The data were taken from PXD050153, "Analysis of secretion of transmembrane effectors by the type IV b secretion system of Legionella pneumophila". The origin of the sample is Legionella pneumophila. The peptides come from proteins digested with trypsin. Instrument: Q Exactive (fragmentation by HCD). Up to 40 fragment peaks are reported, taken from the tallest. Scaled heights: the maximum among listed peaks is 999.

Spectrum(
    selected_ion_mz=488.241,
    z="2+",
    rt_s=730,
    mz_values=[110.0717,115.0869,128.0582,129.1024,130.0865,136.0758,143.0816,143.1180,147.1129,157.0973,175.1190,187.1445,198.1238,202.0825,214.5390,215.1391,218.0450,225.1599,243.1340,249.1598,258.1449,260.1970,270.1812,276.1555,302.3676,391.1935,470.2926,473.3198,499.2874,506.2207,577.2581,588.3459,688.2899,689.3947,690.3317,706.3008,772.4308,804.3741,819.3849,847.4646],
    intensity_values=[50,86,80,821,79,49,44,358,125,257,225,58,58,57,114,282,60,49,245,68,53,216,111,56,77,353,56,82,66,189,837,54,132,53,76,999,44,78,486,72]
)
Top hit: GVIEADSER - 99%
Modifications: none
Matched intensity: 68%
Neutral mass: 974.467 Da
Order not shown by the fragments: G1-V2, S7-E8
Interpreted peaks:
129.1024 → a2
157.0973 → b2
175.1190 → y1
215.1391 → int. IE-CO
243.1340 → int. IE
270.1812 → b3
391.1935 → y3
506.2207 → y4
577.2581 → y5
688.2899 → y6-H2O
706.3008 → y6
819.3849 → y7